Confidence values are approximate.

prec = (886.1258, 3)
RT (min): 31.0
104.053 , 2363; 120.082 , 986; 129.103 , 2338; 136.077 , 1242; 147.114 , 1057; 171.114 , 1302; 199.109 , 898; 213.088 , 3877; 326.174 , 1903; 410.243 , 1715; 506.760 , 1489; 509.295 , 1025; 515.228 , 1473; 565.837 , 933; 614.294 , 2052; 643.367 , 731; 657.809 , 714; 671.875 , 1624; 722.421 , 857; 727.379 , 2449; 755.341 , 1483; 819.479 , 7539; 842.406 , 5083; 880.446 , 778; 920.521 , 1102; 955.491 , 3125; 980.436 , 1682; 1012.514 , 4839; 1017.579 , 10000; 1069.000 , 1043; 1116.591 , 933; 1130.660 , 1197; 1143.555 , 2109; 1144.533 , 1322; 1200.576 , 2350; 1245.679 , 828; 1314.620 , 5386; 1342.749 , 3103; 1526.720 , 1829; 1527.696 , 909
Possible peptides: {"RNEDVIDLGMGNPDLPTPPHIVEK": "confident"}
Mass error: +8.6 ppm
Explained intensity: 88%
Backbone bonds with an ion: 16 of 23
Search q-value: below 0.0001
From protein: Aminotransferase (C3Y92_13280, A0A4P6HN30)
Precursor neutral mass: 2655.356 Da
Residues the ladder does not order: R1-D4, P19-E23
Annotated peaks: 147.114 (y1); 722.421 (y6); 819.479 (y7); 410.243 (y7^2); 920.521 (y8); 1017.579 (y9); 509.295 (y9^2); 1130.660 (y10); 565.837 (y10^2); 1245.679 (y11); 1342.749 (y12); 671.875 (y12^2); 515.228 (b4); 614.294 (b5); 727.379 (b6); 842.406 (b7); 955.491 (b8); 1012.514 (b9); 506.760 (b9^2); 1143.555 (b10); 1200.576 (b11); 1314.620 (b12); 657.809 (b12^2); 129.103 (y1-18); 755.341 (b14-17^2); 880.446 (p-17^3); 171.114 (int(LG)); 199.109 (int(PT)); 213.088 (int(PD)); 326.174 (int(PDL)); 104.053 (immonium M)

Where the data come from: The sample: material: cells; genotype: wild type; treatment: electron donor: methanol; dose: 20 mM; medium: sulfate basal medium with cobalt and vitamin B12; time: mid-exponential phase. Digest: trypsin. Acquisition: HCD on Orbitrap Exploris 480.